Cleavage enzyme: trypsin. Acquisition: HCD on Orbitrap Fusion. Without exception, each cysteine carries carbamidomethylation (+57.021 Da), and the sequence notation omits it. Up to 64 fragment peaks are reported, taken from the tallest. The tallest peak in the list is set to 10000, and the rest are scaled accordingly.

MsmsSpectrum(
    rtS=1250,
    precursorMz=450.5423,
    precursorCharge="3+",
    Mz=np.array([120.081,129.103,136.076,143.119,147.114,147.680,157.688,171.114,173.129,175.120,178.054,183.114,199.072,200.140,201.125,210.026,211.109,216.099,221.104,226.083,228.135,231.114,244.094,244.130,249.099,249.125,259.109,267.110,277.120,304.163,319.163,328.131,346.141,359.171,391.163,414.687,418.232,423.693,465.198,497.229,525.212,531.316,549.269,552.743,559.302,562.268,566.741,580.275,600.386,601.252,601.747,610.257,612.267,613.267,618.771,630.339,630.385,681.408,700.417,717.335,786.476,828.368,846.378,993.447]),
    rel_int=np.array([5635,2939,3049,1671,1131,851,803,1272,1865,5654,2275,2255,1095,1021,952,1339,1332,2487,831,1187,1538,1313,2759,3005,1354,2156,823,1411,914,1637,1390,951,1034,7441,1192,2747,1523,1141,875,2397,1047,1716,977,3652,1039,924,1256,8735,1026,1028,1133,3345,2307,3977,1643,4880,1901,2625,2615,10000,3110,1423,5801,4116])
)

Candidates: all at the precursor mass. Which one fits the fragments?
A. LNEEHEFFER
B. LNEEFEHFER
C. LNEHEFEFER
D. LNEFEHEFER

D; LNEFEHEFER.

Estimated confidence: 99%
Peak labels:
  120.081 F immonium
  175.120 y1
  200.140 a2
  211.109 b2-NH3
  216.099 int. NE-CO
  226.083 int. NE-H2O
  228.135 b2
  244.094 int. NE
  249.099 int. EH-H2O
  249.125 int. EF-CO
  259.109 int. EF-H2O
  267.110 int. EH
  277.120 int. EF
  304.163 y2
  359.171 y5^2
  391.163 int. NEF
  414.687 y6-H2O^2
  423.693 y6^2
  497.229 y7^2
  552.743 y8-H2O^2
  562.268 y4-H2O
  580.275 y4
  610.257 y9-NH3^2
  618.771 y9^2
  717.335 y5
  828.368 y6-H2O
  846.378 y6
  993.447 y7